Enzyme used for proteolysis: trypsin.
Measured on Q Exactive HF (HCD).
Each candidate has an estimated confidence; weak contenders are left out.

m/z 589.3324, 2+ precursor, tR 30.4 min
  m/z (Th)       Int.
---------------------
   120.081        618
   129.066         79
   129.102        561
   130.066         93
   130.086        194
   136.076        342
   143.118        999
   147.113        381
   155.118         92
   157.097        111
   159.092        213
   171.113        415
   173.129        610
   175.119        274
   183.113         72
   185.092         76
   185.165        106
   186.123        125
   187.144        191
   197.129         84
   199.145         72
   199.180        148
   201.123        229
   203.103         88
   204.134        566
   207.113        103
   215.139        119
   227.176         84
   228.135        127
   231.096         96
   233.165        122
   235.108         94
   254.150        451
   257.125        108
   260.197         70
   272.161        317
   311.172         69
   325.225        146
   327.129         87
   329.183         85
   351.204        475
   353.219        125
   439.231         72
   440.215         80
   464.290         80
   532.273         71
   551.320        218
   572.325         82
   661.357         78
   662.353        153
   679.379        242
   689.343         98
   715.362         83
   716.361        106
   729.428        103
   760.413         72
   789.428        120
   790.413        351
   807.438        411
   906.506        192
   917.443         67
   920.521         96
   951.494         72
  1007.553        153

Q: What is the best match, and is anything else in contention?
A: GLTVQQSIFGK - 0.99

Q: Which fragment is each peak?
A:
120.081,imm. F
129.102,y1-H2O+
130.086,y1-NH3+
143.118,a2+
147.113,y1+
171.113,b2+
173.129,TV-CO internal
183.113,TV-H2O internal
186.123,y2-H2O+
187.144,LT-CO internal
197.129,LT-H2O internal
201.123,TV internal
204.134,y2+
215.139,LT internal
228.135,VQ internal
254.150,b3-H2O+
257.125,QQ internal
272.161,b3+
311.172,TVQ-H2O internal
329.183,TVQ internal
351.204,y3+
353.219,b4-H2O+
464.290,y4+
551.320,y5+
662.353,y6-NH3+
679.379,y6+
789.428,y7-H2O+
790.413,y7-NH3+
807.438,y7+
906.506,y8+
1007.553,y9+

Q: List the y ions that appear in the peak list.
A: y1, y2, y3, y4, y5, y6, y7, y8 and y9.